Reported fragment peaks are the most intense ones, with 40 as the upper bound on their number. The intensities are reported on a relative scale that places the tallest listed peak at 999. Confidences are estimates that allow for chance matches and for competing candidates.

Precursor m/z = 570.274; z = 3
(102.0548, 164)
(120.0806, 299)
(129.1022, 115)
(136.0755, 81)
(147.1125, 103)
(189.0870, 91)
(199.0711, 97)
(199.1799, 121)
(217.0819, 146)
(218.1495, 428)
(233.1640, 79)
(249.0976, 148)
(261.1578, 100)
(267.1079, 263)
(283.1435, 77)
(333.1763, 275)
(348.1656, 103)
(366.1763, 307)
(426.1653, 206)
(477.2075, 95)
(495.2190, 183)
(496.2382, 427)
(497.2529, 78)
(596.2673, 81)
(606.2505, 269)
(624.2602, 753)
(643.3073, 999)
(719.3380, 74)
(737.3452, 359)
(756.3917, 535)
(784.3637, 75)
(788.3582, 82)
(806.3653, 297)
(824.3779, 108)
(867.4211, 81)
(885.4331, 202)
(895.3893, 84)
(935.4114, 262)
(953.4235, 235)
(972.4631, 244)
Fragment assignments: 147.11 [y1], 218.15 [y2], 333.18 [y3], 496.24 [y4], 643.31 [y5], 756.39 [y6], 885.43 [y7], 972.46 [y8], 267.11 [b2], 366.18 [b3], 495.22 [b4], 624.26 [b5], 737.35 [b6], 824.38 [b7], 953.42 [b8], 129.10 [y1-H2O], 867.42 [y7-H2O], 249.10 [b2-H2O], 348.17 [b3-H2O], 606.25 [b5-H2O], 719.34 [b6-H2O], 806.37 [b7-H2O], 935.41 [b8-H2O], 102.05 [a1], 596.27 [a5], 189.09 [internal-SE-CO], 199.07 [internal-SE-H2O], 217.08 [internal-SE], 233.16 [internal-LF-CO], 261.16 [internal-LF], 426.17 [internal-FYD], 120.08 [imm(F)], 136.08 [imm(Y)]
Potential peptides: {"EHVEEISELFYDAK": 0.99}
Mods: none; Molecular formula: C77H113N17O27; Matched intensity: 93%; Cleavages seen: 12 of 13; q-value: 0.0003; Measured neutral mass: 1707.800 Da

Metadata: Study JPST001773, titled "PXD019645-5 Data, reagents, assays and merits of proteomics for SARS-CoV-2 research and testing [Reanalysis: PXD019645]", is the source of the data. Cell lysate digested and fractionated offline (about 48 fractions); fractions analysed by LC-MS/MS on an Orbitrap Fusion Lumos, processed with MaxQuant. The peptides result from digestion with trypsin. These spectra were measured on Orbitrap Fusion Lumos.